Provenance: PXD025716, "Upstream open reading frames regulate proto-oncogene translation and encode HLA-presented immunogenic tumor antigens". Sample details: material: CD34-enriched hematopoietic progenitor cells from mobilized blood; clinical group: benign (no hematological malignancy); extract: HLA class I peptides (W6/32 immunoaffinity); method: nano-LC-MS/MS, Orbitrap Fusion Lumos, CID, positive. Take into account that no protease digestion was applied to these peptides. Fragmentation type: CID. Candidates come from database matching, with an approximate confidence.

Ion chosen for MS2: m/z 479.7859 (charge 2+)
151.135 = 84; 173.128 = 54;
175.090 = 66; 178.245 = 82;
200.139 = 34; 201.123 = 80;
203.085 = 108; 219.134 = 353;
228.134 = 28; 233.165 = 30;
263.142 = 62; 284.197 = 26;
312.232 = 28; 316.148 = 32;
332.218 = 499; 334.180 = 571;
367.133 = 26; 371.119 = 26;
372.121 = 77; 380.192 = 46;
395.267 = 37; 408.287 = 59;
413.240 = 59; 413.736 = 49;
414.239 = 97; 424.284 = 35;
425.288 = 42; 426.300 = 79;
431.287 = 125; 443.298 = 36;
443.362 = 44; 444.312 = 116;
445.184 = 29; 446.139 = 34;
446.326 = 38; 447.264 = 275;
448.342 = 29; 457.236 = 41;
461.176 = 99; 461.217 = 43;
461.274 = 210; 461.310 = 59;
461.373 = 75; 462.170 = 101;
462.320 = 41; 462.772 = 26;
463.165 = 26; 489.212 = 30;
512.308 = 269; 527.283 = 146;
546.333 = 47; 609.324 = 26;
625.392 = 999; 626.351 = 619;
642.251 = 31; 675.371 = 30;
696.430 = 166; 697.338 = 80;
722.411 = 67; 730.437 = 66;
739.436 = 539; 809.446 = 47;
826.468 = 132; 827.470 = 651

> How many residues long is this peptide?
Its length is 9 residues.

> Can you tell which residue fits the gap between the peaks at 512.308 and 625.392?
The interval measures 113.084 and matches leucine or isoleucine (L/I), residue mass 113.084.

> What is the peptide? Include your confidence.
ALVEVIAMI
Reliability: firm

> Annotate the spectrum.
263.14: y2; 334.18: y3; 447.26: y4; 546.33: y5; 675.37: y6; 284.20: b3; 413.24: b4; 512.31: b5; 625.39: b6; 696.43: b7; 827.47: b8
Probably co-isolated: NLADLVISI (2+), giving 219.13: y2; 228.13: b2; 332.22: y3; 431.29: y4; 527.28: b5; 626.35: b6; 730.44: y7; 739.44: b7; 826.47: b8